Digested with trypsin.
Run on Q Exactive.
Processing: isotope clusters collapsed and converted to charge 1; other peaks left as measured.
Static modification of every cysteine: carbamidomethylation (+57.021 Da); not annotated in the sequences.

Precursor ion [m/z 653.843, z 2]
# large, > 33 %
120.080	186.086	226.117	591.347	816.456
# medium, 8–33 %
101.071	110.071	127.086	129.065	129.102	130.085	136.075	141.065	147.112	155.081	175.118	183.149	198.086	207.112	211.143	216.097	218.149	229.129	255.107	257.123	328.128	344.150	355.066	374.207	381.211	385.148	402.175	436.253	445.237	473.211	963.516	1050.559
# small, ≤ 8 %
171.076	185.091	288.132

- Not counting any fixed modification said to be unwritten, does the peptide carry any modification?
  Modifications to report: none.

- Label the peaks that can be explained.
  y(1) +K at 147.112, y(2) +A at 218.149, y(3) +Y at 381.211, y(5) +PI at 591.347, y(7) +PQ at 816.456, y(9) +SF at 1050.559, b(2) +GA at 129.065, b(3) +G at 186.086, b(4) +A at 257.123, y(1)-H2O at 129.102, y(1)-NH3 at 130.085, b(6)-H2O at 473.211, a(2) at 101.071, a(4) at 229.129, internal-PI-CO at 183.149, internal-GAS-H2O at 198.086, internal-PI at 211.143, internal-GAS at 216.097, internal-PQ at 226.117, internal-PIY at 374.207, internal-PQPI at 436.253, imm. F at 120.080, imm. Y at 136.075

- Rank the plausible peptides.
  * GAGASFPQPIYAK (99%)

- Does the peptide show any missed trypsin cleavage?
  No.